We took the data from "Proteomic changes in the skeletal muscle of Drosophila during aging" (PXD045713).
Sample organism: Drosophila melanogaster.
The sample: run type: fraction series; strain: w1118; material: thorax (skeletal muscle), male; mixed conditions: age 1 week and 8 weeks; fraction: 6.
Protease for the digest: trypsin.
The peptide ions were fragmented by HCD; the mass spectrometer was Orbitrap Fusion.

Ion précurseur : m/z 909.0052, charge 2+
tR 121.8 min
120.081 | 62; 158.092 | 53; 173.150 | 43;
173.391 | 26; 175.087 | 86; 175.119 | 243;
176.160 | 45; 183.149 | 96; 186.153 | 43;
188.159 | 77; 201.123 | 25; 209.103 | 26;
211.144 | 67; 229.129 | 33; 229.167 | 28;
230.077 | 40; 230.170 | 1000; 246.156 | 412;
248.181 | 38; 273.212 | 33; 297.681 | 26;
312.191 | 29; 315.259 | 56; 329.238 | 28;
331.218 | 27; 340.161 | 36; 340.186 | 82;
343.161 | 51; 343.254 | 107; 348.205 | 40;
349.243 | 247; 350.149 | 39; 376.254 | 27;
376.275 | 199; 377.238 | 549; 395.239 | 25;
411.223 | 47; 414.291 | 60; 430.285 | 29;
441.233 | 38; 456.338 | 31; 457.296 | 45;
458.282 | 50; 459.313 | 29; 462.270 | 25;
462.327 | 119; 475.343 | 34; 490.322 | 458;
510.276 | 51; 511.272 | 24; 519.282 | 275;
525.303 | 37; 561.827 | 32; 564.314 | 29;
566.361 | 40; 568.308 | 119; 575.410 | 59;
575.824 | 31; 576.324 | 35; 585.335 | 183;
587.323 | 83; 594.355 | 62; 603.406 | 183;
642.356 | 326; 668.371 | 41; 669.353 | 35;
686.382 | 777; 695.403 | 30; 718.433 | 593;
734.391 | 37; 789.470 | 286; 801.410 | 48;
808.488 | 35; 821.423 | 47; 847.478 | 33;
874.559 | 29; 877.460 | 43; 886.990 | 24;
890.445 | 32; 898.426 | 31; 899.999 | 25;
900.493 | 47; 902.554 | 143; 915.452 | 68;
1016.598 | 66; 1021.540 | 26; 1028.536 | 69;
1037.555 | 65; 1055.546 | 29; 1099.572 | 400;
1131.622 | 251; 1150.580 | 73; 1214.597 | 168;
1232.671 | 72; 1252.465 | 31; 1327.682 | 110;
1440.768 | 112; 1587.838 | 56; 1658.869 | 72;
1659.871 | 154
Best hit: (+229.16)-FLIDALNDTPLEAR
Match probability: 99%
Could also be: n/a
Monoisotopic mass: 1815.9934 Da | Precursor error: +1.4 ppm | Intensity explained: 70% | Cleavages seen: 11 of 13 | Measured neutral mass: 1815.996 Da | Residues whose order the peaks leave open: P10-E12
Peak assignments:
imm. F: 120.081
y1-NH3: 158.092
y1: 175.119
int PL-CO: 183.149
int PL: 211.144
y2-NH3: 229.129
int ND: 230.077
cleaved tag: 230.170
y2: 246.156
int TPL: 312.191
int PLE: 340.186
int LND: 343.161
a1: 349.243
b1: 377.238
int PLEA: 411.223
int TPLE: 441.233
a2: 462.327
b2: 490.322
y5-NH3: 568.308
a3: 575.410
y5: 585.335
b3: 603.406
y6-H2O: 668.371
y6-NH3: 669.353
y6: 686.382
b4: 718.433
b5: 789.470
y7: 801.410
a6: 874.559
y8-NH3: 898.426
precursor-H2O 2+: 899.999
precursor-NH3 2+: 900.493
b6: 902.554
y8: 915.452
b7: 1016.598
y9: 1028.536
y10: 1099.572
b8: 1131.622
y11: 1214.597
b9: 1232.671
y12: 1327.682
y13: 1440.768